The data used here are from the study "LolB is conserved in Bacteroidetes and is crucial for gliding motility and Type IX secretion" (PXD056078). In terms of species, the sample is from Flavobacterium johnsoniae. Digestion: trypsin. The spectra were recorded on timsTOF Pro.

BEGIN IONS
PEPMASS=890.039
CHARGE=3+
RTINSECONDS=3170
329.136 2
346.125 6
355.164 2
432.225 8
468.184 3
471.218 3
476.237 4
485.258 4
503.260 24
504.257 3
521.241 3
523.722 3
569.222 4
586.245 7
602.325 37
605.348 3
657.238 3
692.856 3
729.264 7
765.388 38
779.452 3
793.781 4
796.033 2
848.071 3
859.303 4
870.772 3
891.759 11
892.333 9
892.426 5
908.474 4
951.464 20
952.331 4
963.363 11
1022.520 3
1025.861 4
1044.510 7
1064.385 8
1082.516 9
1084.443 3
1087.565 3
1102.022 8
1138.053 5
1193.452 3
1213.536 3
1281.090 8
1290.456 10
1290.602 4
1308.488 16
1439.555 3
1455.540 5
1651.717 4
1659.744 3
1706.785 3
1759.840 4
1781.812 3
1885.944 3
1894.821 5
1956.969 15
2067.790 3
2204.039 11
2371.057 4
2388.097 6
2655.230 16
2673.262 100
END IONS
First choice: C[Carbamidomethyl]RAEN[Ammonia-loss]DYATEDFMMWYVAEQR
Confidence in the match: leaning
Neutral mass: 2667.095 Da
Fragment ions: int TED = 346.13, y3+ = 432.23, y7++ = 476.24, y4+ = 503.26, y5+ = 602.33, b6+ = 729.26, y6+ = 765.39, b14++ = 859.30, b7+ = 892.33, y7+ = 951.46, b8+ = 963.36, y8+ = 1082.52, b10+ = 1193.45, y9+ = 1213.54, b11-H2O+ = 1290.46, b11+ = 1308.49, b12+ = 1455.54